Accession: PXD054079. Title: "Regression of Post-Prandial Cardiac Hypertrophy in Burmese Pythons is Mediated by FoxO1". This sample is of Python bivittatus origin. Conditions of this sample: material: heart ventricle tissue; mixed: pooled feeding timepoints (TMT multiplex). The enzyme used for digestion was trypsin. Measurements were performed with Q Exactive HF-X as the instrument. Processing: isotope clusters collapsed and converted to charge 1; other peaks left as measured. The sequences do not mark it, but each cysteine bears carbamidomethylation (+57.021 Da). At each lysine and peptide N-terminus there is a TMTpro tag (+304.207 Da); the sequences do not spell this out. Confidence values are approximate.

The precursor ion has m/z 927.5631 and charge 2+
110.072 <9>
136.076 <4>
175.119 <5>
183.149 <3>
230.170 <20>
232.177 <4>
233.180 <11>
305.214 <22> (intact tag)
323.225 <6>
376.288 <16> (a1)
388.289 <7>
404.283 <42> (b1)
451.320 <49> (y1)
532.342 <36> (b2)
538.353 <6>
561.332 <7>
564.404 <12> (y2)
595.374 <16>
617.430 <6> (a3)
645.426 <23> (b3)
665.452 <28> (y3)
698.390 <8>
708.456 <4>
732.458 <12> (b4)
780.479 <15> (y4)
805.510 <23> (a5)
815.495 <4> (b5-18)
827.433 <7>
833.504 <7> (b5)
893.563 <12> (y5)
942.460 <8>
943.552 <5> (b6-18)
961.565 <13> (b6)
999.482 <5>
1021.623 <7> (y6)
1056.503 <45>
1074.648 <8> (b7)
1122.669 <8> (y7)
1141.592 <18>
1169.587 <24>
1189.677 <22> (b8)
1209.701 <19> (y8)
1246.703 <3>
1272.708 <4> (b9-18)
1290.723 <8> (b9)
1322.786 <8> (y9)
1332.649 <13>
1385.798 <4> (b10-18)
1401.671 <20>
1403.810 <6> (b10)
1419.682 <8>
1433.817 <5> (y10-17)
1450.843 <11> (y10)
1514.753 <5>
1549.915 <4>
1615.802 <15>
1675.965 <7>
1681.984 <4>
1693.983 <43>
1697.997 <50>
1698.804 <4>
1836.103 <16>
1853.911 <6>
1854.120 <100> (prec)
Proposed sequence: VQISTQLDTLK - 99%
PTMs: only the fixed ones; Chemical formula: C70[13C]14H146N16[15N]4O25; Theoretical neutral mass: 1853.1119 Da; Error: -0.1 ppm; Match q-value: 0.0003; Species: Python bivittatus; Precursor neutral mass: 1853.112 Da